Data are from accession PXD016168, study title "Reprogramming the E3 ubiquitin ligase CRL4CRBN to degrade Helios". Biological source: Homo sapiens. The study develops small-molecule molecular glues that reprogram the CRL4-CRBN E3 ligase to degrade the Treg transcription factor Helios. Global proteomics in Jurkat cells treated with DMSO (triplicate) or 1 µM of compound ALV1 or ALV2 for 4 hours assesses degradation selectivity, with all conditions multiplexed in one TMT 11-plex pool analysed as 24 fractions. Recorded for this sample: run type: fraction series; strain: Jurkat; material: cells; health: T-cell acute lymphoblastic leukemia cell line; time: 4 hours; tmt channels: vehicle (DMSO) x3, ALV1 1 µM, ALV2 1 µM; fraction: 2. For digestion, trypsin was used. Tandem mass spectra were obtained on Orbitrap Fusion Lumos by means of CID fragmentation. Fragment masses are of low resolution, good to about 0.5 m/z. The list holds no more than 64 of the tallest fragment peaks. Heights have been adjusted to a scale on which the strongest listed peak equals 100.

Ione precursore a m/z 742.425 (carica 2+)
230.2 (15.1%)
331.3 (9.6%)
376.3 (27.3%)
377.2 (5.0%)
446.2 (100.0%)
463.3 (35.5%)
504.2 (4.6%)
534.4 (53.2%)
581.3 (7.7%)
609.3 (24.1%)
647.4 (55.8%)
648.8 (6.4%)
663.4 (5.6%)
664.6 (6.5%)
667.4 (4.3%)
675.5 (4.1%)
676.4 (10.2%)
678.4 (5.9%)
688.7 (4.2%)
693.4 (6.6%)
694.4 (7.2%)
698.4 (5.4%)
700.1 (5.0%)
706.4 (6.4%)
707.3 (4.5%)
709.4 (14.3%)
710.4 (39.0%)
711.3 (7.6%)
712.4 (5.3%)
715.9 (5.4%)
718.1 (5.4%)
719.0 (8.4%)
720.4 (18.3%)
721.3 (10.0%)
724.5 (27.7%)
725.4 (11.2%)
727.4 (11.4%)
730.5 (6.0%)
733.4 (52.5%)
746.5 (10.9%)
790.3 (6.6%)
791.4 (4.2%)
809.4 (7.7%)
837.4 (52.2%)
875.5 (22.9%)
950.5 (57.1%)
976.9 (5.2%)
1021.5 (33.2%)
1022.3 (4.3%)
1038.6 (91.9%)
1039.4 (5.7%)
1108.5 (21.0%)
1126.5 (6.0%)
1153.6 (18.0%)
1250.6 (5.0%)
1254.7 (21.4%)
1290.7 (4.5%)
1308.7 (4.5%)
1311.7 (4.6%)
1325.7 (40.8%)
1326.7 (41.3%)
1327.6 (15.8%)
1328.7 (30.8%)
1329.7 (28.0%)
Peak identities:
376.3	y1
463.3	y2
534.4	y3
647.4	y4
746.5	y5
875.5	y6
1038.6	y7
1153.6	y8
331.3	b1
446.2	b2
609.3	b3
837.4	b5
950.5	b6
1021.5	b7
1108.5	b8
720.4	b4-H2O
581.3	a3
809.4	a5
733.4	parent-H2O²⁺
377.2	y1 iso1
721.3	b4-H2O iso1
Ranked matches: {"[+229.1629]-TDYEVLASK[+229.1629]": "confident"}
Monoisotopic mass: 1482.8336 Da
Share of listed intensity explained: 60%
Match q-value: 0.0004
Taxon: Homo sapiens
Precursor neutral mass: 1482.835 Da
Order not fixed by the main ion series: none